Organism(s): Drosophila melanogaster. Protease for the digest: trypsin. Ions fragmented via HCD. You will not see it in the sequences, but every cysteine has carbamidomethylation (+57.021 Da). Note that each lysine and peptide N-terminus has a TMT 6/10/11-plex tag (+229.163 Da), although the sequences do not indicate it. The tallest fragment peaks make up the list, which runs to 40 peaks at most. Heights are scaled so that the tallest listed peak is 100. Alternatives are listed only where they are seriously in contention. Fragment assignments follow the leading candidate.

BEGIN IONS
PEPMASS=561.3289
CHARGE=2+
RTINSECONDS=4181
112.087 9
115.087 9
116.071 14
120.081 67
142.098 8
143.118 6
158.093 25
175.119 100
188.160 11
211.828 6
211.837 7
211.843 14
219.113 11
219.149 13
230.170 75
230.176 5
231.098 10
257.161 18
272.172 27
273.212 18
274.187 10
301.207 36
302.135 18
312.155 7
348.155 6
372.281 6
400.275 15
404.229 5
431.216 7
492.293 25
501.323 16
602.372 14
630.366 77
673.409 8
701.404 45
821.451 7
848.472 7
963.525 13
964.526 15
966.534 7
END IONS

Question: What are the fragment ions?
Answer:
  175.119 y1
  274.187 y2
  492.293 y4
  821.451 y7
  301.207 b1
  400.275 b2
  501.323 b3
  630.366 b4
  701.404 b5
  848.472 b6
  158.093 y1-NH3
  257.161 y2-NH3
  404.229 y3-NH3
  273.212 a1
  372.281 a2
  602.372 a4
  673.409 a5
  219.113 internal-AF
  231.098 internal-TE
  302.135 internal-TEA
  348.155 internal-EAF
  112.087 imm(R-NH3)
  120.081 imm(F)
  230.170 whole tag

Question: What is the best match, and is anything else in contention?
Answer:
1) AVTEAFVR (confidence 99%)

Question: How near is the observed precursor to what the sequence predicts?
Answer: theoretical_mz=561.3295; error=-1.0 ppm.

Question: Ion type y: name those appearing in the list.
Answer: y1, y2, y4 and y7.

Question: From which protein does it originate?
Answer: Valine--tRNA ligase (ValRS, A0A0B4KF06), residues 248 to 255 (other genes whose proteins hold it: 1).